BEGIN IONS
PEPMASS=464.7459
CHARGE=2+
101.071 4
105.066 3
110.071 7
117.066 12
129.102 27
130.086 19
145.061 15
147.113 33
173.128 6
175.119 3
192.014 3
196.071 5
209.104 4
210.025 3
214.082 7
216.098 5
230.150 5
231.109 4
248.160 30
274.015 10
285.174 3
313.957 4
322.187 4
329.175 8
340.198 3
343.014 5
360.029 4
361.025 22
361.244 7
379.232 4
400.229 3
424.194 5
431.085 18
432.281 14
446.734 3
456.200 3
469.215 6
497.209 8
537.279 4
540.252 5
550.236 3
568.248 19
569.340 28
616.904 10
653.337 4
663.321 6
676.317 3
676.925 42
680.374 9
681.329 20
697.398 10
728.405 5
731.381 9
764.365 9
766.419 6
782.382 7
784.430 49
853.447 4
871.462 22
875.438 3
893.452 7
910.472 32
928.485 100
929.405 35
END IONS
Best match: GSSQHAITK, near certain, 99%
Modifications: none | Mass error: -0.2 ppm | Matched intensity: 67% | Precursor neutral mass: 927.477 Da | Cleavage: one end was not made by the enzyme
Peak labels: immonium Q 101.071 | immonium H 110.071 | a2 117.066 | y1-H2O 129.102 | y1-NH3 130.086 | b2 145.061 | y1 147.113 | int(HA) 209.104 | b3-H2O 214.082 | int(SQ) 216.098 | y2-H2O 230.150 | y2 248.160 | y5^2+ 285.174 | int(HAI) 322.187 | y6-H2O^2+ 340.198 | y3 361.244 | int(SQHA) 424.194 | y4 432.281 | a5 469.215 | b5 497.209 | a6 540.252 | b6-H2O 550.236 | b6 568.248 | y5 569.340 | a7 653.337 | b7-H2O 663.321 | y6-NH3 680.374 | b7 681.329 | y6 697.398 | b8-H2O 764.365 | y7-H2O 766.419 | b8 782.382 | y7 784.430 | y8-H2O 853.447 | y8 871.462 | precursor 928.485

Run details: The sample comes from Nicotiana benthamiana. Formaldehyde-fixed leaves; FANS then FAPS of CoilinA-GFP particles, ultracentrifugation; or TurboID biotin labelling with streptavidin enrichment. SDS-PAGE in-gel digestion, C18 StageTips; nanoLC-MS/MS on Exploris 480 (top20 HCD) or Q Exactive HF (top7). Experimental condition: material: leaf nuclear fractions and isolated Cajal bodies; extract: fluorescence-activated sorted nuclei and particles, crosslink reversed; method: label-free, Orbitrap Exploris 480, top20 HCD; pooled peak list. For digestion, trypsin was used. Charge deconvolution was applied to those fragments whose charge was readable.